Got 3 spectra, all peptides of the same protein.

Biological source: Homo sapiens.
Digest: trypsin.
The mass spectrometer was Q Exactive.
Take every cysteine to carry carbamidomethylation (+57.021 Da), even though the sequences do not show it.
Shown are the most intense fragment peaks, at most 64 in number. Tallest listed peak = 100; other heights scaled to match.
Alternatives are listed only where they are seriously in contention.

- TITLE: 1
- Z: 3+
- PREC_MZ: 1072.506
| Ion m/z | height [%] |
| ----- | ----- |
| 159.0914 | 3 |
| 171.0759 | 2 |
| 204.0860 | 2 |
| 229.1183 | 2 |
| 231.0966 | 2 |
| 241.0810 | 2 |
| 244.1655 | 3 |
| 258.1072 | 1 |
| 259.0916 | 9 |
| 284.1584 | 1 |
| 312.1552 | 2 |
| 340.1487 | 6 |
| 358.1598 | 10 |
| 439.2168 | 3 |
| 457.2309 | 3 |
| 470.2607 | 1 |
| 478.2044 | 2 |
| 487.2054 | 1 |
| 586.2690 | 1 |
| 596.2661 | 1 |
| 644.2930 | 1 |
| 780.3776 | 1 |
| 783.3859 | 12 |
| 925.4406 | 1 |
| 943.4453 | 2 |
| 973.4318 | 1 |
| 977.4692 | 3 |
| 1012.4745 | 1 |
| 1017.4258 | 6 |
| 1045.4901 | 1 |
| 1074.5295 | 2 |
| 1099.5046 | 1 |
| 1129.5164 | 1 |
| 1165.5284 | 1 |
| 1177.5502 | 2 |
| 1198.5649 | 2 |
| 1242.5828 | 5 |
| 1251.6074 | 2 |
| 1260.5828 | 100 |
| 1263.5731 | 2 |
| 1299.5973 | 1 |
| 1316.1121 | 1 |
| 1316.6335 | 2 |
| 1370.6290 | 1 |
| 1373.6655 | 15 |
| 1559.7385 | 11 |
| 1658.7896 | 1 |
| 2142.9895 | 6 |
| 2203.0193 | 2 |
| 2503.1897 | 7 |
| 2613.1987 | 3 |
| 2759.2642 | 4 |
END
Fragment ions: 159.0914 is Imm-W | 229.1183 is internal EV | 231.0966 is a2 | 241.0810 is b2-H2O | 244.1655 is y2 | 258.1072 is internal EQ | 259.0916 is b2 | 340.1487 is b3-H2O | 358.1598 is b3 | 439.2168 is b4-H2O | 457.2309 is b4 | 470.2607 is y4 | 478.2044 is internal PGEGH | 586.2690 is b5 | 780.3776 is y14 2+ | 783.3859 is y7 | 977.4692 is y9 | 1198.5649 is b11 | 1242.5828 is y12-H2O | 1251.6074 is y23 2+ | 1260.5828 is y12 | 1299.5973 is b12 | 1373.6655 is y13 | 1559.7385 is y14 | 1658.7896 is y15 | 2203.0193 is y20 | 2613.1987 is y24-NH3 | 2759.2642 is y25
Proposed peptide: EEVVEQGELNATEEVWIPGEGHPESPEPK, 0.99

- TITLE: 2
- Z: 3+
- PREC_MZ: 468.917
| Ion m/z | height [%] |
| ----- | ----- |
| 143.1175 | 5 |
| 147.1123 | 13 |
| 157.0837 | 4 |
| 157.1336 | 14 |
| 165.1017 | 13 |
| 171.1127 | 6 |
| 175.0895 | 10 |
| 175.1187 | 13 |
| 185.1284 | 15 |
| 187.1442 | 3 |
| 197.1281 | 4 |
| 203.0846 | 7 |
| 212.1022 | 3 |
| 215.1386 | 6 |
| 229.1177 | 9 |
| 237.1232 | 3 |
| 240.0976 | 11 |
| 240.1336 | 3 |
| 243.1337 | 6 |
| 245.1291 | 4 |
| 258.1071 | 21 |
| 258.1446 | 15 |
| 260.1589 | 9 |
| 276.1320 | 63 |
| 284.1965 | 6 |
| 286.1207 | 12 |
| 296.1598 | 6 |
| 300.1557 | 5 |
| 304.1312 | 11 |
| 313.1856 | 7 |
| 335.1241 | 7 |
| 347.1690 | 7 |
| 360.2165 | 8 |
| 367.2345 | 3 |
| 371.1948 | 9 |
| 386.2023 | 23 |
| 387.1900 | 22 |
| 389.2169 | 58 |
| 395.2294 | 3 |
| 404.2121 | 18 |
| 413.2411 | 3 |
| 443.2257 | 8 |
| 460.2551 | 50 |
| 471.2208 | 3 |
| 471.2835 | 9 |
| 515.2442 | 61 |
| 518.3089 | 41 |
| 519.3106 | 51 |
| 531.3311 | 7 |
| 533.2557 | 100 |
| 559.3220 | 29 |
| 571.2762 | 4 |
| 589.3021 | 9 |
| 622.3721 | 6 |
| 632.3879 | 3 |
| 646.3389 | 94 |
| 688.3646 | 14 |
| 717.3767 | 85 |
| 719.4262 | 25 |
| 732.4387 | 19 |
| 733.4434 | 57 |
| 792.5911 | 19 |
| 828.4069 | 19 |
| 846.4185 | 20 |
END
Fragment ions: 143.1175 is internal AV-CO | 147.1123 is y1 | 157.1336 is internal LA-CO | 171.1127 is internal AV | 185.1284 is internal LA | 215.1386 is internal LE-CO | 229.1177 is internal VE | 240.0976 is internal EQ-H2O | 243.1337 is internal LE | 258.1071 is internal EQ | 258.1446 is y2-H2O | 276.1320 is b2 | 284.1965 is internal LAV | 300.1557 is internal AVE | 313.1856 is internal QLA | 386.2023 is y3-H2O | 387.1900 is y3-NH3 | 389.2169 is b3 | 404.2121 is y3 | 413.2411 is internal LAVE | 443.2257 is b4-NH3 | 460.2551 is b4 | 515.2442 is y4-H2O | 531.3311 is a5 | 533.2557 is y4 | 559.3220 is b5 | 646.3389 is y5 | 688.3646 is b6 | 717.3767 is y6 | 828.4069 is y7-H2O | 846.4185 is y7
Proposed peptide: FQLAVEALEQEK, 0.99

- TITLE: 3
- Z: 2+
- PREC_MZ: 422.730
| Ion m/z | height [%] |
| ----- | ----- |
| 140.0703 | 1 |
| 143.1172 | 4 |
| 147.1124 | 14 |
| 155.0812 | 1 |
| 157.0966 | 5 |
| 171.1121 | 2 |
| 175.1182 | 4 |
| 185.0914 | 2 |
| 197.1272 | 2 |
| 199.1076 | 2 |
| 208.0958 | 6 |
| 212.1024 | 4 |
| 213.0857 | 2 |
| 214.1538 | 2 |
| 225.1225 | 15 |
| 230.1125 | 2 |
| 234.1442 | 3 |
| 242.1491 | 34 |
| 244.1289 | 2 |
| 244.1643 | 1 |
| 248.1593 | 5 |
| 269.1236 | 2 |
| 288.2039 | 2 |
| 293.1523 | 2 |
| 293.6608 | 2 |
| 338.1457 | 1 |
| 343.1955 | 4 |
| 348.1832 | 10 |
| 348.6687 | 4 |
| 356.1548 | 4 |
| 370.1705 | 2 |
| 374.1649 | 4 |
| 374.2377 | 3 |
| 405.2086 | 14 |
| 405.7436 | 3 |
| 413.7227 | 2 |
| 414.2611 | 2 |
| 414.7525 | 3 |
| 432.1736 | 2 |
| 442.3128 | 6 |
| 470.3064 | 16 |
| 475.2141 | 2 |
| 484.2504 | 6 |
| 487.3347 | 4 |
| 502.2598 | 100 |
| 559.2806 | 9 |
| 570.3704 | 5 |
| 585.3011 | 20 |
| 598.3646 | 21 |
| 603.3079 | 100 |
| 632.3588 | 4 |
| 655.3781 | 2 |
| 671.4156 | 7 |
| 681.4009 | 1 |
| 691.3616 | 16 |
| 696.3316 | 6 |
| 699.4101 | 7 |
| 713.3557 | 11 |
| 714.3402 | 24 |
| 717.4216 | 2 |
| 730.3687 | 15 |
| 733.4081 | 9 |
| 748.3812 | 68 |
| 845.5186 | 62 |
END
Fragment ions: 147.1124 is y1 | 155.0812 is internal PG | 171.1121 is internal TP-CO | 199.1076 is internal TP | 212.1024 is internal PGG | 214.1538 is a2 | 225.1225 is b2-NH3 | 230.1125 is internal QT | 234.1442 is y2 | 242.1491 is b2 | 269.1236 is internal PGGG | 293.1523 is y7-H2O 2+ | 343.1955 is b3 | 348.1832 is y4 | 356.1548 is internal PGGGS | 405.2086 is y5 | 413.7227 is parent-H2O 2+ | 484.2504 is y6-H2O | 502.2598 is y6 | 585.3011 is y7-H2O | 603.3079 is y7 | 713.3557 is y8-H2O | 714.3402 is y8-NH3
Proposed peptide: LQTPGGGSK, 0.99

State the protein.
Nestin (NES, P48681).